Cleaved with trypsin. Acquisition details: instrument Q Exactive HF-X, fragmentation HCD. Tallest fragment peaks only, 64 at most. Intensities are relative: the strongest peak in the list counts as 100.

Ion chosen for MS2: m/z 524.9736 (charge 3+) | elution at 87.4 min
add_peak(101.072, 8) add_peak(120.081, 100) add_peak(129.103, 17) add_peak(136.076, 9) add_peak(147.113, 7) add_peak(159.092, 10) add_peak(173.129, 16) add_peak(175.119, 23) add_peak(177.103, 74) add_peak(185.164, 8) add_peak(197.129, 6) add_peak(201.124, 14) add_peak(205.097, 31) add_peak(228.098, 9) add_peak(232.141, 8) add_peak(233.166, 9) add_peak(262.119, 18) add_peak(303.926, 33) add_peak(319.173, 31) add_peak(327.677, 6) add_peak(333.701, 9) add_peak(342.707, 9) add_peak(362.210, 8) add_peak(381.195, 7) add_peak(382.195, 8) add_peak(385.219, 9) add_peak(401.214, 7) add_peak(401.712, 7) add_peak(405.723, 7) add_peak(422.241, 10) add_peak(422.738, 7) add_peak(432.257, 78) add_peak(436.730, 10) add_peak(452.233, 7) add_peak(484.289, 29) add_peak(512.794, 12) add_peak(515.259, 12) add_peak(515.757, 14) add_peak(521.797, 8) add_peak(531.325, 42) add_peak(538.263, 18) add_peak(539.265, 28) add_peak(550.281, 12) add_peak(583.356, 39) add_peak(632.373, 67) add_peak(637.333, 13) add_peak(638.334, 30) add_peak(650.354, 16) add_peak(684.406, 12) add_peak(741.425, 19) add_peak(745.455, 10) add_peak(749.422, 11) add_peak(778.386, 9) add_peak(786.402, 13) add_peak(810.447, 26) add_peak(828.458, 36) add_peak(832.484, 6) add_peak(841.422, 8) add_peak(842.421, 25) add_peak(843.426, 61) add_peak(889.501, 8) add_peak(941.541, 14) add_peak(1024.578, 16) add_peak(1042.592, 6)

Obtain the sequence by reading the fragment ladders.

Converting the precursor at m/z 524.9736 (3+) to neutral mass gives 1571.899 Da.

From a start of water plus a proton (19.018), the y ions read from the C-terminal end:
y1 175.119: +156.101 = R
y2 232.141: +57.022 = G
y3 319.173: +87.032 = S
y4 432.257: +113.084 = L/I
y5 531.325: +99.068 = V
y6 632.373: +101.048 = T
y7 745.455: +113.082 = L/I
y8 832.484: +87.029 = S
y9 889.501: +57.017 = G
Subtracting the last y ion from MH+: 683.41 = a gap that this step does not resolve

b ladder, starting at 1.007 for a proton, read from the N-terminus:
b ion 385.219: +384.212 = a gap that this step does not resolve
b ion 484.289: +99.070 = V
b ion 583.356: +99.067 = V
b ion 684.406: +101.050 = T
b ion 741.425: +57.019 = G
b ion 828.458: +87.033 = S
b ion 941.541: +113.083 = L/I
b ion 1042.592: +101.051 = T

So far the sequence reads <384.212>VVTGSLTVLSGR, with masses in place of the unread parts. Mass does not tell L from I, so L stands for either.

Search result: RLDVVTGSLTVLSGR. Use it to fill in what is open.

RLD weighs 384.212, for the gap of 384.212.
Peptide mass: 1571.900 Da (calculated).

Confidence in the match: 0.99
Assignments: y1 at 175.119, y2 at 232.141, y3 at 319.173, y4 at 432.257, y5 at 531.325, y6 at 632.373, y7 at 745.455, y8 at 832.484, y9 at 889.501, b3 at 385.219, b4 at 484.289, b5 at 583.356, b6 at 684.406, b6(2+) at 342.707, b7 at 741.425, b8 at 828.458, b9 at 941.541, b10 at 1042.592, b10(2+) at 521.797, b6-H2O(2+) at 333.701, b7-H2O(2+) at 362.210, b8-H2O at 810.447, b8-H2O(2+) at 405.723, b10-H2O at 1024.578, b10-H2O(2+) at 512.794, internal-VT-CO at 173.129, internal-VT at 201.124